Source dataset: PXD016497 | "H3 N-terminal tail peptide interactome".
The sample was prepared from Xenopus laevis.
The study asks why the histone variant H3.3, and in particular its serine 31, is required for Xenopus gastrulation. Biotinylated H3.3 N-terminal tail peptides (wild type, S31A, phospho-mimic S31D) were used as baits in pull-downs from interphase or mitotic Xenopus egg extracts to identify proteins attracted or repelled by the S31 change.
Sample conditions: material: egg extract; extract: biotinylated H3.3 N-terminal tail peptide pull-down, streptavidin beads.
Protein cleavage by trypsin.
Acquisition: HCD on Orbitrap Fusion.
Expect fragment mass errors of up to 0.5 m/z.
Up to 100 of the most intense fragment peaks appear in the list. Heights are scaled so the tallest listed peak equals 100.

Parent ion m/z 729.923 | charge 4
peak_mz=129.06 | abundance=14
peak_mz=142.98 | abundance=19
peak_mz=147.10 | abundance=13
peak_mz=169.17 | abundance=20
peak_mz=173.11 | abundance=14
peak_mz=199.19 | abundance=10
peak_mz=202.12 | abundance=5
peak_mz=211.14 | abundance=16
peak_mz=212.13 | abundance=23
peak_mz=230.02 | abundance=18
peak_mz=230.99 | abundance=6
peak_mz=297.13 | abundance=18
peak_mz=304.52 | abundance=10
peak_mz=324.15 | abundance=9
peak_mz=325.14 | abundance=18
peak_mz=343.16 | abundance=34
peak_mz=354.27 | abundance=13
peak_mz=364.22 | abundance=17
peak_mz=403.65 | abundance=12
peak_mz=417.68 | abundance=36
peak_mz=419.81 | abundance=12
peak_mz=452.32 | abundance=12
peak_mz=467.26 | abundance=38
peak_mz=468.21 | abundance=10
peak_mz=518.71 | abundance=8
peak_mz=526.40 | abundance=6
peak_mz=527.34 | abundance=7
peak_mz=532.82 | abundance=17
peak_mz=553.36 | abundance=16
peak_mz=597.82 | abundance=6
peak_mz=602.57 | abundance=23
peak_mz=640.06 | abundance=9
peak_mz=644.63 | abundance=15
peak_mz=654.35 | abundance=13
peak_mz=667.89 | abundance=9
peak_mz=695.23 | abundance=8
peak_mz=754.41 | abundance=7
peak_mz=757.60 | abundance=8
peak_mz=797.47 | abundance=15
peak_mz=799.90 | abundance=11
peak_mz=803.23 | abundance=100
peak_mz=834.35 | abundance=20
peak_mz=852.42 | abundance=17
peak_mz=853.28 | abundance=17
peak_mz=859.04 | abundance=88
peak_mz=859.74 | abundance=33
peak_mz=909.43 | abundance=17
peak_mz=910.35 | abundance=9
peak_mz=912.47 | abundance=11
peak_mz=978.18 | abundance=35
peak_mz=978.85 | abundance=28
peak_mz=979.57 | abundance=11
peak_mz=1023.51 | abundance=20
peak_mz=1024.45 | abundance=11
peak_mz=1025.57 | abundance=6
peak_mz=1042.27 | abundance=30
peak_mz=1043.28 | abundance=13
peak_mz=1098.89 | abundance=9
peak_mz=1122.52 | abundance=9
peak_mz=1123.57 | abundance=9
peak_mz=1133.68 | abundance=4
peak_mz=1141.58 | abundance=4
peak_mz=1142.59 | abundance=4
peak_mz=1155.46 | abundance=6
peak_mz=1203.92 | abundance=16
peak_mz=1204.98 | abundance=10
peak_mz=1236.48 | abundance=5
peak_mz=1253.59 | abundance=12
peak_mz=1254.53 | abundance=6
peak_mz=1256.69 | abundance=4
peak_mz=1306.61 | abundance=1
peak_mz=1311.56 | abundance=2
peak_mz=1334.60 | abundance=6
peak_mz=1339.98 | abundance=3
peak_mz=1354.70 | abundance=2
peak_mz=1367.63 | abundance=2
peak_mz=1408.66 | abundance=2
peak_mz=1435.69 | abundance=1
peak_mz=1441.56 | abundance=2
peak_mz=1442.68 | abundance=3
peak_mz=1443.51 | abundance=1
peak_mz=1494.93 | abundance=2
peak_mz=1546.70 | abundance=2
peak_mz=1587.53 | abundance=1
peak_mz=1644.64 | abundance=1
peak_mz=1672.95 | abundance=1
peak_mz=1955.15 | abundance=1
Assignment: AASIPAPLIKPVVFAGKDVTEPVKGFHK (high, 90%)
Modified residues: none; Molecular formula: C138H222N34O35; Theoretical neutral mass: 2915.6637 Da; Share of listed intensity explained: 41%; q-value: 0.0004; Precursor neutral mass: 2915.663 Da; Stretches of unproven order: P5-A6, P11-K17, D18-H27
What each peak is: 147.10 -> y1, 1256.69 -> y11, 978.18 -> y18^2, 1042.27 -> y19^2, 695.23 -> y19^3, 1098.89 -> y20^2, 1155.46 -> y21^2, 1203.92 -> y22^2, 803.23 -> y22^3, 859.04 -> y24^3, 142.98 -> b2, 230.02 -> b3, 343.16 -> b4, 834.35 -> b9, 417.68 -> b9^2, 129.06 -> y1-H2O, 325.14 -> b4-H2O, 979.57 -> b20-H2O^2, 202.12 -> a3